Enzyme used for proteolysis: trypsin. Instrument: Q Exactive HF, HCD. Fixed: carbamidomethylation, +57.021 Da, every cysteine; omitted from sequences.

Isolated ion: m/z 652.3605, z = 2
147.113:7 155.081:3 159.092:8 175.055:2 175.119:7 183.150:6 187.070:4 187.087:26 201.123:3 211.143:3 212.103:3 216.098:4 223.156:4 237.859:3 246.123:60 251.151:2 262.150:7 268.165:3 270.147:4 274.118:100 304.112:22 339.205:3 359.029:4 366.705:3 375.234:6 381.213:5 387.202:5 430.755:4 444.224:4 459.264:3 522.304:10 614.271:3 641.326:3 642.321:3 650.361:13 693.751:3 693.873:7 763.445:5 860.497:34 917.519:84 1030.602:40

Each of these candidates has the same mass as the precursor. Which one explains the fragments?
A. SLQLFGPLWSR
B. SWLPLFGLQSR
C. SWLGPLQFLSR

SWLGPLQFLSR, labeled C. Count of matched b and y ions: 3 for A, 7 for B and 14 for C.

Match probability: 99%
Explained peaks:
y1	175.119
y2	262.150
y3	375.234
y4	522.304
y5	650.361
y6	763.445
y7	860.497
y7(2+)	430.755
y8	917.519
y8(2+)	459.264
y9	1030.602
b2	274.118
b3	387.202
b4	444.224
a2	246.123
internal GP	155.081
internal PL-CO	183.150
internal LS	201.123
internal PL	211.143
internal LGP	268.165
internal PLQ	339.205
W immonium	159.092